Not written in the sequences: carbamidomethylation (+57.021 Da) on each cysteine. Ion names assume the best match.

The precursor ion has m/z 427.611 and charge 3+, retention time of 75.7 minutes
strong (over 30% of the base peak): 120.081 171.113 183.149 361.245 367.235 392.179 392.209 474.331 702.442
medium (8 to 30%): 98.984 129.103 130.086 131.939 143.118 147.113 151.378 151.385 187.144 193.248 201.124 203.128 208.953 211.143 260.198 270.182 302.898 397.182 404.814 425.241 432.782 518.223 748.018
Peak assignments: {"y(1) +K": 147.113, "y(2) +L": 260.198, "y(3) +T": 361.245, "y(4) +L": 474.331, "y(6) +DI": 702.442, "b(2) +AV": 171.113, "b(3) +V": 270.182, "b(4) +P": 367.235, "y(1)-H2O": 129.103, "y(1)-NH3": 130.086, "a(2)": 143.118, "internal PLVD": 425.241}
First choice: AVVPLVDILTLK
Assignment confidence: 99%
Mods: none
Elemental formula: C61H109N13O16
Theoretical neutral mass: 1279.8115 Da
Backbone bonds with an ion: 8 of 11
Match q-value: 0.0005
From protein: Lipoprotein (FUT82_06000, A0A0B7GR82)
Protein positions: 214-225

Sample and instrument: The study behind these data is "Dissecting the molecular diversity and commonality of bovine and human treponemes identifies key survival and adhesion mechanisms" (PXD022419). Protein digestion was performed with trypsin. Instrument of acquisition: Q Exactive.